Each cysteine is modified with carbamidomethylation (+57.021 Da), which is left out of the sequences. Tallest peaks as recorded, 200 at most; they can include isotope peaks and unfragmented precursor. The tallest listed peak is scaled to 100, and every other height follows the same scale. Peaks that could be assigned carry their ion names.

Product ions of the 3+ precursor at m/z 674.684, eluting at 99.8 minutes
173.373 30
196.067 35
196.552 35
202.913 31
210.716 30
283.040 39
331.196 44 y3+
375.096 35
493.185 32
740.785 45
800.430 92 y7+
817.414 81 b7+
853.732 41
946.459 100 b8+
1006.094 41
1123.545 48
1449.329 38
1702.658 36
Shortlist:
  RPVTFTDEIYPVCLPSK (0.90)
Modified residues: only the fixed ones
Chemical formula: C92H144N22O27S
Calculated monoisotopic mass: 2021.0292 Da
Intensity explained: 38%
Bonds covered: 4 of 16
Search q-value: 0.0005
Source protein: Prothrombin (f2, A0A671UFW5)
Taxon: Sparus aurata
Order not shown by the fragments: R1-D7, I9-Y10, P11-L14, P15-K17

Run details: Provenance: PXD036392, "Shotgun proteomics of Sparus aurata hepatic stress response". The sample material stems from Sparus aurata. Proteolytic enzyme: trypsin. Instrument | Q Exactive.